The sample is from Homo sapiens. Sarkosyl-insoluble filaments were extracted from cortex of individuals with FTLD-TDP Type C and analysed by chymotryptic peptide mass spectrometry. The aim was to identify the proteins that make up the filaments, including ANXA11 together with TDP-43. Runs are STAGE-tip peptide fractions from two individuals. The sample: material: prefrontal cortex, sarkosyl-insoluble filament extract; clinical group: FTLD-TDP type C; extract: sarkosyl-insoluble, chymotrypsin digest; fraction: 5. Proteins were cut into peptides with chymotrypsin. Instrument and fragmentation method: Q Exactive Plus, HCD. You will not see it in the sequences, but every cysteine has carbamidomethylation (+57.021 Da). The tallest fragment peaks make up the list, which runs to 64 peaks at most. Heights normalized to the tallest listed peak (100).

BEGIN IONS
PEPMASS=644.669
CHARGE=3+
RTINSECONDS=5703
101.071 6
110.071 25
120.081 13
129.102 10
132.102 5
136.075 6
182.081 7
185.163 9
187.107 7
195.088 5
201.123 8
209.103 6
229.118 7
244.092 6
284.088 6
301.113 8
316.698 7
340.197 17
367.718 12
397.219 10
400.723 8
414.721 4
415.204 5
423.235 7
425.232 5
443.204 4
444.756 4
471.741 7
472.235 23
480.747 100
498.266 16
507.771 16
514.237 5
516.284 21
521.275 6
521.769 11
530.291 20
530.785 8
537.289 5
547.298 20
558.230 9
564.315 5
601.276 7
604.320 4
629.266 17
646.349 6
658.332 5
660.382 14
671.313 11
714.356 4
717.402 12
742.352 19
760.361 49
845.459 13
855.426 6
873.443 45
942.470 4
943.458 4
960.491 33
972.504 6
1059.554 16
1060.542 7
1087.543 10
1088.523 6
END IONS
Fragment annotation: y1 +L (132.102), y3 +HA (340.197), y4 +G (397.219), y5 +T (498.266), y7 +DF (760.361), y8 +I (873.443), y9 +V (972.504), y10 +D (1087.543), b4 (547.298), b5 +L (660.382), b6 +G (717.402), b7 +Q (845.459), b7^2 (423.235), b8 +D (960.491), b8^2 (480.747), b9 +V (1059.554), y7-H2O (742.352), y8-H2O (855.426), b7-NH3^2 (414.721), b8-H2O (942.470), b8-NH3 (943.458), b8-H2O^2 (471.741), b8-NH3^2 (472.235), b9-H2O^2 (521.275), b9-NH3^2 (521.769), internal GH (195.088), internal DL-CO (201.123), internal HA (209.103), internal DL (229.118), internal QD (244.092), internal GQD (301.113), internal FTGH (443.204), Imm-Q (101.071), Imm-H (110.071), Imm-F (120.081)
Ranked matches:
  RKFDLGQDVIDFTGHAL, 0.99
PTMs: none; Calculated mass: 1930.9901 Da; Backbone bonds with an ion: 11 of 16; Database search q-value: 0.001; Stretches of unproven order: R1-D4, D11-F12, H15-A16